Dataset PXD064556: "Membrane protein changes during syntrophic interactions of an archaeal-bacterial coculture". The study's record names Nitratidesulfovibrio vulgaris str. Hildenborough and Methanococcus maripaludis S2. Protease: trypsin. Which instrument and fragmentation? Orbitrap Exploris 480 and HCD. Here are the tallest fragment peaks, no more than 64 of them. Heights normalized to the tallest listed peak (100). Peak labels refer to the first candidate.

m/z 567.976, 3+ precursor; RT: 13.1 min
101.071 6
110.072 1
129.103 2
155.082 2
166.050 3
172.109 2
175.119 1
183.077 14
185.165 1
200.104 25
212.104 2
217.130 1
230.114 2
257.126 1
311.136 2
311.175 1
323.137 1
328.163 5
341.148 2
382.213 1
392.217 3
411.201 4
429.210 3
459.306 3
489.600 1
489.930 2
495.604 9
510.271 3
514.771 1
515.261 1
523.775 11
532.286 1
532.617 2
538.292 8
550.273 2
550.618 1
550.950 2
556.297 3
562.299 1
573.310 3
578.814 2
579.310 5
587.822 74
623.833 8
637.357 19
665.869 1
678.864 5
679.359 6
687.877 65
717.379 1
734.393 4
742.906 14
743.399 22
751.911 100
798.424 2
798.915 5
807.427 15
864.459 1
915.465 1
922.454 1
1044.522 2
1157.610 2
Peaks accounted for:
ion	m/z
imm. Q	101.071
y1-H2O	129.103
int. PG	155.082
a2	172.109
b2-NH3	183.077
b2	200.104
int. QT-H2O	212.104
int. QT	230.114
int. QQ	257.126
b3-NH3	311.136
b3	328.163
b4-H2O	411.201
b4	429.210
y4	459.306
b5-H2O	510.271
precursor-NH3(3+)	562.299
y10-H2O(2+)	578.814
y10-NH3(2+)	579.310
y10(2+)	587.822
y11(2+)	637.357
y12(2+)	687.877
y13-H2O(2+)	742.906
y13-NH3(2+)	743.399
y13(2+)	751.911
y14-NH3(2+)	807.427
y7	864.459
y10-NH3	1157.610
Rank 1: AQQTVPGRFEEGVRK [0.99]
PTMs: none | Monoisotopic mass: 1700.8958 Da | From protein: Periplasmic chaperone PpiD (DVU_1065, Q72D64) | Residues: 140-154 | Taxon: Nitratidesulfovibrio vulgaris | Order not shown by the fragments: A1-Q2, P6-R8, F9-E11, G12-K15